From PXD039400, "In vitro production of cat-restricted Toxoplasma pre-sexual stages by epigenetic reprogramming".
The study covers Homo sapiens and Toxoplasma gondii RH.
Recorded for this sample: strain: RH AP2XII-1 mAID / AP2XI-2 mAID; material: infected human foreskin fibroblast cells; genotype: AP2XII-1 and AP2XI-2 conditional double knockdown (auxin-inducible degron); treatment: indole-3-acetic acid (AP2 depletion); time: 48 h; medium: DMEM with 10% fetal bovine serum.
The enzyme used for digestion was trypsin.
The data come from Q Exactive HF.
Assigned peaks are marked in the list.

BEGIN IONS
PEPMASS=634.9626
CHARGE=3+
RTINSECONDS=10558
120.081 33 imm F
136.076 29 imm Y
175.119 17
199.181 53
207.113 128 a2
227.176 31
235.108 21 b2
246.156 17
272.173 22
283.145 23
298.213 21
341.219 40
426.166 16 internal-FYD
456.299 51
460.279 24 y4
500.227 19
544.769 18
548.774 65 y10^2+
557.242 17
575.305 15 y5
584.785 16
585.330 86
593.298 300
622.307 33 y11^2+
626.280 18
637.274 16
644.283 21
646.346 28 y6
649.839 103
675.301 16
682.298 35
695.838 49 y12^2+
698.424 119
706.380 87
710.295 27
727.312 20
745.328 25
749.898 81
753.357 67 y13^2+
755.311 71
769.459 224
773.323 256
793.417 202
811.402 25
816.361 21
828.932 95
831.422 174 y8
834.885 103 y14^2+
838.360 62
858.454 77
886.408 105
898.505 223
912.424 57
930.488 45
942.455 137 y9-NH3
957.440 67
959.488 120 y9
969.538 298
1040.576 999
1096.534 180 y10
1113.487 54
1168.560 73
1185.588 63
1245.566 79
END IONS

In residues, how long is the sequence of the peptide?
Residue count: 16.

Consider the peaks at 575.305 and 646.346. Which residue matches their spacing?
The gap is 71.041, which matches alanine (A), residue mass 71.037.

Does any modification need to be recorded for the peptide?
No reportable modification.

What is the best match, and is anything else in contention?
SFYDFFHQGQADEALK
Confidence: high
Probably mixed in: LIAAEALEALPR (2+), giving y1 175.119, b2 227.176, y2 272.173, b3 298.213, y6 698.424, y7 769.459, y8 898.505, y9 969.538, y10 1040.576